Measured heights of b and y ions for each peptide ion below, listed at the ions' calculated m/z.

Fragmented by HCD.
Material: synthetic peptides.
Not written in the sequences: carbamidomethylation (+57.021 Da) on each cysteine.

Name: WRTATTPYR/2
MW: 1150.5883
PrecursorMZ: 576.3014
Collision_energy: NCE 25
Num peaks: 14
175.1190 84 y1+
343.1877 46 b2+
407.7140 9 b7++
435.2350 16 y3+
444.2354 7 b3+
483.2618 10 y8++
515.2725 7 b4+
536.2827 13 y4+
616.3202 5 b5+
637.3304 16 y5+
708.3675 18 y6+
717.3679 56 b6+
809.4152 100 y7+
977.4839 69 b8+

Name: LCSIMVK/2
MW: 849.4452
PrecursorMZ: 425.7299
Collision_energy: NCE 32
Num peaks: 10
147.1128 45 y1+
246.1812 45 y2+
274.1220 22 b2+
361.1540 59 b3+
369.1879 5 y6++
377.2217 59 y3+
474.2381 2 b4+
490.3058 19 y4+
577.3378 94 y5+
737.3685 100 y6+

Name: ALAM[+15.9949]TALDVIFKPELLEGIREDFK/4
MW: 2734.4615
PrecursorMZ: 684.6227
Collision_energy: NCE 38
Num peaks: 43
147.1128 23 y1+
185.1284 100 b2+
256.1656 34 b3+
294.1812 95 y2+
403.2010 7 b4+
409.2082 2 y3+
432.7323 7 y7++
482.5927 2 y12+++
504.2487 4 b5+
525.2910 4 y13+++
538.2507 3 y4+
575.2858 2 b6+
610.3377 5 y10++
612.0085 2 y15+++
645.0313 4 y16+++
674.8590 4 y11++
683.3736 8 y17+++
694.3519 6 y5+
721.0683 7 y18+++
723.3854 74 y12++
744.7473 3 y19+++
778.4299 8 y20+++
787.4329 28 y13++
803.3968 3 b8+
807.4359 3 y6+
860.9670 21 y14++
864.4574 22 y7+
902.4652 2 b9+
917.5091 19 y15++
967.0433 13 y16++
993.5000 21 y8+
1021.5657 5 b19++
1024.5568 22 y17++
1081.0988 12 y18++
1106.5841 12 y9+
1116.6173 9 y19++
1167.1412 8 y20++
1219.6681 10 y10+
1221.6511 2 b22++
1348.7107 5 y11+
1445.7634 77 y12+
1573.8584 7 y13+
1720.9269 5 y14+

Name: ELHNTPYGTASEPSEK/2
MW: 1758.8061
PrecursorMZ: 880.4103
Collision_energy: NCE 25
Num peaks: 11
380.1928 29 b3+
460.2402 38 y4+
494.2358 22 b4+
595.2834 41 b5+
747.3519 10 y7+
759.3470 74 y14++
905.4211 13 y9+
1165.5371 100 y11+
1266.5848 32 y12+
1300.5804 14 b12+
1380.6278 27 y13+

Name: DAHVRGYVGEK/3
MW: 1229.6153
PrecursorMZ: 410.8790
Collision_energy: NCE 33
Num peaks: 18
147.1128 86 y1+
187.0713 21 b2+
276.1554 10 y2+
324.1302 42 b3+
333.1768 33 y3+
400.1959 42 b7++
404.7192 11 y7++
432.2453 13 y4+
449.7301 47 b8++
454.2534 84 y8++
478.2408 37 b9++
522.7829 100 y9++
558.3015 14 y10++
636.3212 13 b6+
799.3846 32 b7+
898.4530 19 b8+
907.4996 8 y8+
955.4744 29 b9+

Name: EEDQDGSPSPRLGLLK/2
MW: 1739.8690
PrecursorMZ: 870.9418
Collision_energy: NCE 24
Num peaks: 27
147.1128 17 y1+
259.0925 3 b2+
260.1969 17 y2+
374.1194 5 b3+
430.3024 5 y4+
502.1780 5 b4+
543.3865 5 y5+
562.8430 24 y11++
617.2050 29 b5+
620.3564 4 y12++
674.2264 5 b6+
684.3857 59 y13++
741.3470 5 b14++
741.8992 40 y14++
761.2584 20 b7+
796.5403 28 y7+
797.8890 12 b15++
806.4205 17 y15++
945.3432 6 b9+
980.6251 100 y9+
1067.6571 14 y10+
1124.6786 51 y11+
1198.4971 3 b11+
1239.7056 16 y12+
1311.5812 3 b12+
1481.6866 9 b14+
1594.7708 14 b15+

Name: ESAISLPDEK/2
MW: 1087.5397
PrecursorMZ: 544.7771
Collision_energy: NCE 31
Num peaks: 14
147.1128 2 y1+
217.0819 7 b2+
276.1554 21 y2+
288.1190 17 b3+
344.6792 1 y6++
391.1823 5 y3+
401.2213 3 y7++
480.2558 1 y9++
488.2351 99 y4+
601.3192 21 y5+
688.3512 100 y6+
801.4352 19 y7+
872.4724 13 y8+
959.5044 3 y9+

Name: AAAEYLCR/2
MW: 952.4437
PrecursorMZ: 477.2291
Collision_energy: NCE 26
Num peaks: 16
143.0815 62 b2+
175.1190 7 y1+
214.1186 24 b3+
306.1521 7 y4++
335.1496 19 y2+
343.1612 9 b4+
370.6734 2 y5++
406.1920 9 y6++
441.7105 3 y7++
448.2337 34 y3+
506.2245 2 b5+
611.2970 100 y4+
619.3086 1 b6+
740.3396 59 y5+
811.3767 94 y6+
882.4138 9 y7+

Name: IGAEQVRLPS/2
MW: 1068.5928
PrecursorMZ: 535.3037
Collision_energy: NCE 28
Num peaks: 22
171.1128 53 b2+
203.1026 98 y2+
242.1499 30 b3+
316.1867 16 y3+
350.2110 6 y6++
371.1925 20 b4+
377.7140 11 b7++
414.7323 6 y7++
434.2560 17 b8++
450.2509 13 y8++
472.2878 59 y4+
478.7616 10 y9++
482.7823 12 b9++
499.2511 10 b5+
571.3562 58 y5+
598.3195 8 b6+
699.4148 67 y6+
754.4206 29 b7+
828.4574 44 y7+
867.5047 61 b8+
899.4945 35 y8+
956.5160 100 y9+

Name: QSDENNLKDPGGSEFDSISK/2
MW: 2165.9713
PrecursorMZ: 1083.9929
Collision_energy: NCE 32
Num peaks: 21
147.1128 8 y1+
234.1448 30 y2+
347.2289 6 y3+
434.2609 23 y4+
460.1674 3 b4+
549.2878 8 y5+
574.2103 4 b5+
688.2533 3 b6+
696.3563 11 y6+
801.3373 5 b7+
825.3989 4 y7+
912.4309 7 y8+
918.9341 4 y17++
929.4323 3 b8+
969.4524 6 y9+
1010.9402 4 b19++
1026.4739 17 y10+
1044.4592 20 b9+
1123.5266 100 y11+
1238.5536 24 y12+
1366.6486 13 y13+

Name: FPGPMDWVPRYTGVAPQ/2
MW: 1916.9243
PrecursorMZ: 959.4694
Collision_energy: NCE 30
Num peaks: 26
147.0764 12 y1+
244.1292 100 y2+
245.1284 15 b2+
302.1499 4 b3+
315.1663 17 y3+
399.2027 1 b4+
530.2432 2 b5+
645.2701 6 b6+
752.8557 2 b13++
802.3900 4 b14++
808.8981 1 y14++
831.3494 1 b7+
837.4089 1 y15++
837.9085 10 b15++
885.9352 7 y16++
886.4349 9 b16++
930.4178 3 b8+
988.5211 24 y9+
1087.5895 6 y10+
1273.6688 10 y11+
1388.6957 5 y12+
1519.7362 1 y13+
1603.7726 3 b14+
1616.7889 2 y14+
1673.8104 5 y15+
1674.8097 13 b15+

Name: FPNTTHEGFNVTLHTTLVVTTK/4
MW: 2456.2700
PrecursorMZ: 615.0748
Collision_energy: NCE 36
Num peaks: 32
147.1128 92 y1+
175.1077 7 y3++
245.1284 33 b2+
248.1605 90 y2+
349.2082 100 y3+
349.6665 7 b6++
414.1878 22 b7++
442.6985 8 b8++
448.2766 63 y4+
500.2953 43 y9++
547.3450 39 y5+
573.2542 26 b10++
607.3611 23 y11++
633.0108 12 y17+++
656.8954 6 y12++
660.4291 28 y6+
698.3256 12 b6+
700.3759 9 y19+++
738.3902 19 y20+++
761.4767 63 y7+
770.7411 13 y21+++
798.3837 8 b14++
815.9618 12 y15++
862.5244 87 y8+
880.4831 15 y16++
884.3897 16 b8+
899.4314 9 b16++
949.0125 15 y17++
955.9734 12 b17++
999.5833 48 y9+
1112.6674 19 y10+
1213.7151 20 y11+

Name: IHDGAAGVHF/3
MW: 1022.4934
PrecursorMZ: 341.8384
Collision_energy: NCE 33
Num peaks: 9
166.0863 19 y1+
251.1503 43 b2+
303.1452 100 y2+
366.1772 26 b3+
402.2136 7 y3+
423.1987 38 b4+
459.2350 33 y4+
494.2358 30 b5+
530.2722 7 y5+

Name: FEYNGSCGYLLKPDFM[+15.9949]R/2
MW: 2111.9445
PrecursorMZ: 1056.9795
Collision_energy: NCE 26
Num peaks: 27
175.1190 5 y1+
277.1183 10 b2+
322.1544 3 y2+
440.1816 4 b3+
469.2228 25 y3+
554.2245 4 b4+
584.2497 3 y4+
611.2460 4 b5+
681.3025 100 y5+
698.2780 4 b6+
780.3709 8 y13++
809.3975 34 y6+
837.3923 13 y14++
918.9240 32 y15++
922.4815 20 y7+
983.4453 5 y16++
1035.5656 12 y8+
1078.3934 6 b9+
1191.4775 9 b10+
1198.6289 4 y9+
1255.6504 10 y10+
1304.5616 11 b11+
1415.6810 9 y11+
1432.6566 9 b12+
1502.7130 4 y12+
1559.7345 6 y13+
1644.7363 15 b14+